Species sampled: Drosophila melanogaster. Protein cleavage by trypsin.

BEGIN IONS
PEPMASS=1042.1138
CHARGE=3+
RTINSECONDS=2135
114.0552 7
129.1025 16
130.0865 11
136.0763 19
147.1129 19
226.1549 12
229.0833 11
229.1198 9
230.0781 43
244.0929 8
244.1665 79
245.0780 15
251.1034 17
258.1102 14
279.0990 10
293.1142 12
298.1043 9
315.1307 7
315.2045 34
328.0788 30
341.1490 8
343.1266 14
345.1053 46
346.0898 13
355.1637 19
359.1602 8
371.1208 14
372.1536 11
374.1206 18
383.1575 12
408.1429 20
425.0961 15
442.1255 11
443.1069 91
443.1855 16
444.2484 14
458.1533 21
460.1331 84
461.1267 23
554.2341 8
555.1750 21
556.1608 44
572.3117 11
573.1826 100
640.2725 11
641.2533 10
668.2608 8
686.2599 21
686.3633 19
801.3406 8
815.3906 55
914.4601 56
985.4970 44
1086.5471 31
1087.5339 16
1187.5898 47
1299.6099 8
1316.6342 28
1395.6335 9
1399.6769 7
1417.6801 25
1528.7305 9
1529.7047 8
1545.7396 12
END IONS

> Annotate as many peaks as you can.
y1 at 147.1129, y2 at 244.1665, y3 at 315.2045, y4 at 444.2484, y5 at 572.3117, y7 at 815.3906, y8 at 914.4601, y9 at 985.4970, y10 at 1086.5471, y11 at 1187.5898, y12 at 1316.6342, y13 at 1417.6801, y14 at 1545.7396, b1 at 114.0552, b2 at 229.0833, b3 at 343.1266, b4 at 458.1533, b5 at 573.1826, b6 at 686.2599, y1-H2O at 129.1025, y1-NH3 at 130.0865, y2-H2O at 226.1549, y12-NH3 at 1299.6099, y13-H2O at 1399.6769, y14-NH3 at 1528.7305, b5-H2O at 555.1750, b5-NH3 at 556.1608, b6-H2O at 668.2608, a3 at 315.1307, internal DL at 229.1198, internal DN at 230.0781, internal EN at 244.0929, internal ED at 245.0780, internal DY-CO at 251.1034, internal EQ at 258.1102, internal DY at 279.0990, internal YE at 293.1142, internal DND at 345.1053, internal ENQ at 372.1536, internal EDE at 374.1206, internal DYE at 408.1429, internal DNDD at 460.1331, imm. Y at 136.0763

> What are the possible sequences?
(ac)-ADNDDLLDYEDEEQTETTAVENQEAPK, 99%